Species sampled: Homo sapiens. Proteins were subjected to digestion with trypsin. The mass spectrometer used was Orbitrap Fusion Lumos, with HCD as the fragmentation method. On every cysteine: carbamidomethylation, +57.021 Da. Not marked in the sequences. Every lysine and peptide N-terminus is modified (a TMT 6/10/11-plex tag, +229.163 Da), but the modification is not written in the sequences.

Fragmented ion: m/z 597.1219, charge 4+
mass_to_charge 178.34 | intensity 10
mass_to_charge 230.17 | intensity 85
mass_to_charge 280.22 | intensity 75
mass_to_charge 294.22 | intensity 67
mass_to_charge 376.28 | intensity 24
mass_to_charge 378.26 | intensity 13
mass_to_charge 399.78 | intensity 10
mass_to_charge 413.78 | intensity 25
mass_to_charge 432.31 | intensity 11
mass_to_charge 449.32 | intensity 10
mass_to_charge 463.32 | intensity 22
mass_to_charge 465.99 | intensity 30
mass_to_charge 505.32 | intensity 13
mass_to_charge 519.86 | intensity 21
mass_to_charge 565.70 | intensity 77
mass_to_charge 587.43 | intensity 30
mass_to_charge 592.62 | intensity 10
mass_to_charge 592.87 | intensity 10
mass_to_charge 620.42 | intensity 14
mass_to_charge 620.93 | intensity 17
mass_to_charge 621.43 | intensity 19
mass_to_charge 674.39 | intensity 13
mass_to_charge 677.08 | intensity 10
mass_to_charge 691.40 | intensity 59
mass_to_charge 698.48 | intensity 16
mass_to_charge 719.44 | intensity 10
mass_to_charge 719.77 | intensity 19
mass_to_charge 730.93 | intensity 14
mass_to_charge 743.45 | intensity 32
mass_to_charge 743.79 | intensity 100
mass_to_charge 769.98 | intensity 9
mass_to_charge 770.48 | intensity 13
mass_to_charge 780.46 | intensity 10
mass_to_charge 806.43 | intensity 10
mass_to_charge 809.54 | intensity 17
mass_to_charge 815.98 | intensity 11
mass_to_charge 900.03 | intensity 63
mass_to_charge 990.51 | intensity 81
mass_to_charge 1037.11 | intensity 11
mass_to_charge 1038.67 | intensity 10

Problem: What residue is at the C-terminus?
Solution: Lysine, K.

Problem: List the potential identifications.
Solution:
1. KPAAVLKPSDWEK [0.99]

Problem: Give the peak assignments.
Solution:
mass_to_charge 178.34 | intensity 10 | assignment ?
mass_to_charge 230.17 | intensity 85 | assignment tag ion
mass_to_charge 280.22 | intensity 75 | assignment ?
mass_to_charge 294.22 | intensity 67 | assignment b1^2
mass_to_charge 376.28 | intensity 24 | assignment y1
mass_to_charge 378.26 | intensity 13 | assignment b3^2
mass_to_charge 399.78 | intensity 10 | assignment ?
mass_to_charge 413.78 | intensity 25 | assignment b4^2
mass_to_charge 432.31 | intensity 11 | assignment ?
mass_to_charge 449.32 | intensity 10 | assignment ?
mass_to_charge 463.32 | intensity 22 | assignment b5^2
mass_to_charge 465.99 | intensity 30 | assignment b7^3
mass_to_charge 505.32 | intensity 13 | assignment y2
mass_to_charge 519.86 | intensity 21 | assignment b6^2
mass_to_charge 565.70 | intensity 77 | assignment b10^3
mass_to_charge 587.43 | intensity 30 | assignment b1
mass_to_charge 592.62 | intensity 10 | assignment prec-H2O^4
mass_to_charge 592.87 | intensity 10 | assignment prec-NH3^4
mass_to_charge 620.42 | intensity 14 | assignment ?
mass_to_charge 620.93 | intensity 17 | assignment ?
mass_to_charge 621.43 | intensity 19 | assignment ?
mass_to_charge 674.39 | intensity 13 | assignment y7^2
mass_to_charge 677.08 | intensity 10 | assignment ?
mass_to_charge 691.40 | intensity 59 | assignment y3
mass_to_charge 698.48 | intensity 16 | assignment b7^2
mass_to_charge 719.44 | intensity 10 | assignment ?
mass_to_charge 719.77 | intensity 19 | assignment ?
mass_to_charge 730.93 | intensity 14 | assignment y8^2
mass_to_charge 743.45 | intensity 32 | assignment ?
mass_to_charge 743.79 | intensity 100 | assignment ?
mass_to_charge 769.98 | intensity 9 | assignment ?
mass_to_charge 770.48 | intensity 13 | assignment ?
mass_to_charge 780.46 | intensity 10 | assignment y9^2
mass_to_charge 806.43 | intensity 10 | assignment y4
mass_to_charge 809.54 | intensity 17 | assignment internal PAAVLK
mass_to_charge 815.98 | intensity 11 | assignment y10^2
mass_to_charge 900.03 | intensity 63 | assignment y12^2
mass_to_charge 990.51 | intensity 81 | assignment y6
mass_to_charge 1037.11 | intensity 11 | assignment ?
mass_to_charge 1038.67 | intensity 10 | assignment ?

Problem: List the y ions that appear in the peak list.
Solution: y1, y2, y3, y4, y6, y7, y8, y9, y10 and y12.

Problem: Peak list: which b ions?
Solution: b1, b3, b4, b5, b6, b7 and b10.

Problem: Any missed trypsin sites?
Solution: None were missed.

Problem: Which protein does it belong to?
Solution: 5'-3' exoribonuclease 2 (XRN2, Q9H0D6), residues 776 to 788.